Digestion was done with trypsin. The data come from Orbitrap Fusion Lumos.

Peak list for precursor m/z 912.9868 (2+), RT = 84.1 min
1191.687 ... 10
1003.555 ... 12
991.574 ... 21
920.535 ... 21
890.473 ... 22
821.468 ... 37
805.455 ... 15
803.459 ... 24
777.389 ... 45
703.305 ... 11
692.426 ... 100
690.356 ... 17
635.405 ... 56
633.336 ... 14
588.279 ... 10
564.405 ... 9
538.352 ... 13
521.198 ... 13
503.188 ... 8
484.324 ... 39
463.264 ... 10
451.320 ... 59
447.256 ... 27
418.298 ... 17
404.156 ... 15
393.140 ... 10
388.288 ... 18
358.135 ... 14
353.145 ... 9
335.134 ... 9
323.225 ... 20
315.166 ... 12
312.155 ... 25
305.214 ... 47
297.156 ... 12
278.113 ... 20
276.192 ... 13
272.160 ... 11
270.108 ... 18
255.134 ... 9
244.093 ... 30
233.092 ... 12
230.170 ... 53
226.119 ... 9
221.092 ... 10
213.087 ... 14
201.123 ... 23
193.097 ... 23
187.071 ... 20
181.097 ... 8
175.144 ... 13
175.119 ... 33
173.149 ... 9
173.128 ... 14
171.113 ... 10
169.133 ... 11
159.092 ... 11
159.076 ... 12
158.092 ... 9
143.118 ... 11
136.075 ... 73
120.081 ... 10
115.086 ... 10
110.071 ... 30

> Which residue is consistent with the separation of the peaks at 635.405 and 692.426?
Spacing 57.021 -> glycine (G), residue mass 57.021.

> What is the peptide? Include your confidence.
#1 DAGYGGISLAVEGPSK[+304.2071]: almost certain

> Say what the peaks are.
y1 at 451.32, y2 at 538.35, y3 at 635.41, y4 at 692.43, y5 at 821.47, y6 at 920.54, y7 at 991.57, y9 at 1191.69, b2 at 187.07, b3 at 244.09, b6 at 521.20, y5-H2O at 803.46, b6-H2O at 503.19, b8-H2O at 703.31, a2 at 159.08, int. SLA at 272.16, int. GYG at 278.11, int. GGIS at 315.17, int. GYGG at 335.13, immonium Y at 136.08, tag ion at 305.21

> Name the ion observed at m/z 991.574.
m/z 991.574 is labelled y7, which refers to the last 7 residues (AVEGPSK), charge 1+.

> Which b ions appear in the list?
b2, b3 and b6.

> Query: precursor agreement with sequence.
The error is 0.0 ppm relative to the theoretical m/z of 912.9868.

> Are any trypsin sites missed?
The peptide contains none.